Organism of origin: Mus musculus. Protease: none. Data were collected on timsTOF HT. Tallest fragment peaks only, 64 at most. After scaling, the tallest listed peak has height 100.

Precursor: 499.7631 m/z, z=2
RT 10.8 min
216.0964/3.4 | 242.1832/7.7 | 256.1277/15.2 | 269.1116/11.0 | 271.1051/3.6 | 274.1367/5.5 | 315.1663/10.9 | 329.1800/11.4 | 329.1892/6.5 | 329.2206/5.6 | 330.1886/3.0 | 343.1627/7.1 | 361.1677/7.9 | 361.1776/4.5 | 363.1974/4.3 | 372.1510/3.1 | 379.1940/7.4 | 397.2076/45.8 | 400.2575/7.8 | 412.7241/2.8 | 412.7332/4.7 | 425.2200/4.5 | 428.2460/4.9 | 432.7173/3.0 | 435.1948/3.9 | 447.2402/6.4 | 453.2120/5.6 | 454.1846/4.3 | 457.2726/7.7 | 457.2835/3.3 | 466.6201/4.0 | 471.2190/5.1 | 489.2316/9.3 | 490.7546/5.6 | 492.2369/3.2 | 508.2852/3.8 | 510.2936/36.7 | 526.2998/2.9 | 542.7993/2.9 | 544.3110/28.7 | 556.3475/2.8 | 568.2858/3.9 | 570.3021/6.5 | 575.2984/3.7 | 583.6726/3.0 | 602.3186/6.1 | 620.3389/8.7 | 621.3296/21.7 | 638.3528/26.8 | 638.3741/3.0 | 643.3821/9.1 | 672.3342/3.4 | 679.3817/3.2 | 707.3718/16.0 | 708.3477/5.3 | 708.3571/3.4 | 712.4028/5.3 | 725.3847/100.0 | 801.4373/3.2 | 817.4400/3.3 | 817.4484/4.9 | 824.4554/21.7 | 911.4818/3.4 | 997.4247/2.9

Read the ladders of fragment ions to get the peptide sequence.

The precursor is at m/z 499.7631, its charge is 2+, and its neutral mass is 997.512 Da.

y ladder (C-terminus first), start = water + proton (19.018):
y2 269.1116: +250.0938 = a mass that would fit C + F, or S + Y
y3 397.2076: +128.0960 = K
y4 510.2936: +113.0860 = L/I
y5 638.3528: +128.0592 = Q
y6 725.3847: +87.0319 = S
y7 824.4554: +99.0707 = V
y8 911.4818: +87.0264 = S
Last y ion to whole peptide (MH+): 87.04 = S

In the b series, reading runs from the N-terminus and begins at a proton (1.007):
b? 274.1367: +273.1294 = a mass that would fit S + W
b? 361.1677: +87.0310 = S
b? 489.2316: +128.0639 = Q
b? 602.3186: +113.0870 = L/I
b? 817.4400: +215.1214 = a mass that would fit K + S
Spacing between the final b ion and MH+ minus water: 163.07 = Y

From b 817.4400, y 269.1116 and the neutral mass: 87.03 = S

The spectrum is assigned to SSVSQIKSY, calculated mass 997.508 Da. Note that the steps do not separate L from I.

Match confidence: firm, 99%
Identified fragments: 725.3847 = y_6, 397.2076 = y_3, 510.2936 = y_4, 638.3528 = y_5, 824.4554 = y_7, 621.3296 = y_5-NH3, 707.3718 = y_6-H2O, 256.1277 = b_3-H2O, 329.1800 = int(SQI), 269.1116 = y_2, 315.1663 = int(VSQ), 489.2316 = b_5, 620.3389 = y_5-H2O, 361.1677 = b_4, 379.1940 = y_3-H2O, 343.1627 = b_4-H2O, 447.2402 = y_8-H2O 2+, 602.3186 = b_6, 490.7546 = prec-H2O 2+, 329.2206 = int(IKS), 274.1367 = b_3, 712.4028 = b_7-H2O, 471.2190 = b_5-H2O, 412.7332 = y_7 2+, 363.1974 = y_6 2+, 911.4818 = y_8, 216.0964 = int(SQ), 708.3571 = y_6-NH3, 817.4400 = b_8